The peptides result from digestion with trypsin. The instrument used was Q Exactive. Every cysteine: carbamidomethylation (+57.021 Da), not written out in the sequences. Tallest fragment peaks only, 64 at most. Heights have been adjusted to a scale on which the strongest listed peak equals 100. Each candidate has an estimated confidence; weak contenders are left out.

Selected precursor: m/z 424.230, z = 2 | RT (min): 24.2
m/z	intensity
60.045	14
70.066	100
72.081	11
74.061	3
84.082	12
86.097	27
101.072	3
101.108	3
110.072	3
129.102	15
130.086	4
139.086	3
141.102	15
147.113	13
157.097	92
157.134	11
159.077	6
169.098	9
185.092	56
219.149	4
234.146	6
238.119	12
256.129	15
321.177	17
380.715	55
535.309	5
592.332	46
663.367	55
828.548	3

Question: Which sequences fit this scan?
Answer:
1) SPAGTLSSK (confidence 99%)

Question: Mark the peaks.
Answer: 147.113 y1, 234.146 y2, 321.177 y3, 535.309 y5, 592.332 y6, 663.367 y7, 380.715 y8^2+, 185.092 b2, 256.129 b3, 129.102 y1-H2O, 130.086 y1-NH3, 238.119 b3-H2O, 60.045 a1, 157.097 a2, 141.102 int(PA-CO), 159.077 int(GT), 169.098 int(PA), 70.066 imm(P), 74.061 imm(T), 84.082 imm(K-NH3), 86.097 imm(L/I), 101.108 imm(K)

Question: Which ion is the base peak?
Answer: m/z 70.066 is due to imm(P), that is, the immonium ion of proline.

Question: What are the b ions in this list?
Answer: b2 and b3.